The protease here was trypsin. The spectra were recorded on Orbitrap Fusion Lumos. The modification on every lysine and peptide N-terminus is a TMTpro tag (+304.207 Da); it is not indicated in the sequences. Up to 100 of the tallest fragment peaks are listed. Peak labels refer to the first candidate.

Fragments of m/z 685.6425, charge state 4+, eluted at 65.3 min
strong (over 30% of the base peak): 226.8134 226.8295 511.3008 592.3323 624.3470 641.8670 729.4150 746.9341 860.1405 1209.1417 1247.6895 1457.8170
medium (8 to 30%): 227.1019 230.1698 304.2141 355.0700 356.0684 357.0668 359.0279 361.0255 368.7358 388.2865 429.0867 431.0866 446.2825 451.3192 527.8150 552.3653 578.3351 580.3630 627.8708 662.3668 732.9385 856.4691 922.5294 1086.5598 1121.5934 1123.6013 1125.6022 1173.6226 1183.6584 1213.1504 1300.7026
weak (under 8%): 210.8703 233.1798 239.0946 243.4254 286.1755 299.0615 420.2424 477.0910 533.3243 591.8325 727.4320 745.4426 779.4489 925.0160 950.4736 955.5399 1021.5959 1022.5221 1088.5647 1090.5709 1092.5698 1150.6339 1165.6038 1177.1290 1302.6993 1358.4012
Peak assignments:
- y2++, 304.2141
- y3++, 368.7358
- b3++, 446.2825
- y6++, 511.3008
- b4++, 527.8150
- b5++, 592.3323
- y8++, 624.3470
- b6++, 641.8670
- y10++, 729.4150
- b8++, 746.9341
- y5, 922.5294
- y13++, 925.0160
- y6, 1021.5959
- y7, 1150.6339
- b5, 1183.6584
- y8, 1247.6895
- y10, 1457.8170
Putative peptide: D(-h2o)GKYEVPLPEVGEEKR (confidence 0.75)
Precursor neutral mass: 2738.541 Da